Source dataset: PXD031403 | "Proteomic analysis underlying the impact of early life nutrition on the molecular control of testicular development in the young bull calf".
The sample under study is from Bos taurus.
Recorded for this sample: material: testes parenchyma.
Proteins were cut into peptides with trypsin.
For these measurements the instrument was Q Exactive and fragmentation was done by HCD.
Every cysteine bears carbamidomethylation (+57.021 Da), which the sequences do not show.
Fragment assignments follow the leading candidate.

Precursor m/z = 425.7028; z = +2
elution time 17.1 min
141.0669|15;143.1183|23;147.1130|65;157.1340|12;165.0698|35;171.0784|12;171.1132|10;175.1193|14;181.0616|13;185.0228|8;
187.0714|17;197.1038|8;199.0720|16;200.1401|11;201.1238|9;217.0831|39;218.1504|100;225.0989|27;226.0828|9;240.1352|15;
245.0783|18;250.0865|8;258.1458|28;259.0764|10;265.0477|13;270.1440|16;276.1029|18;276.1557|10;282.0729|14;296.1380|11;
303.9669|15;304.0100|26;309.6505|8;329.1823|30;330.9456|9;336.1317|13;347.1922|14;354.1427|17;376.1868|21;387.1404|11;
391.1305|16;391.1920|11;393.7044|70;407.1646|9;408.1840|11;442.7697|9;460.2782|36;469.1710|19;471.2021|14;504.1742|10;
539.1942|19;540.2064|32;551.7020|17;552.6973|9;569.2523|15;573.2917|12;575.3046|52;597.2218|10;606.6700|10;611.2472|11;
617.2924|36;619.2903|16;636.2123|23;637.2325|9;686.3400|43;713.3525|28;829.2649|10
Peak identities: 147.1130 y1, 200.1401 y2-18, 201.1238 y2-17, 218.1504 y2, 259.0764 b2-17, 276.1029 b2, 329.1823 y3-18, 347.1922 y3, 391.1305 b3, 393.7044 precursor-64(2+), 460.2782 y4, 575.3046 y5, 686.3400 y6-17
Candidates:
  M[+15.9949]QDLEAK (99%)
Modified residues: oxidation on M1
Elemental formula: C34H59N9O14S
Monoisotopic mass: 849.3902 Da
Mass error: +1.0 ppm
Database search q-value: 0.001
Neutral mass: 849.391 Da
Stretches of unproven order: M1-Q2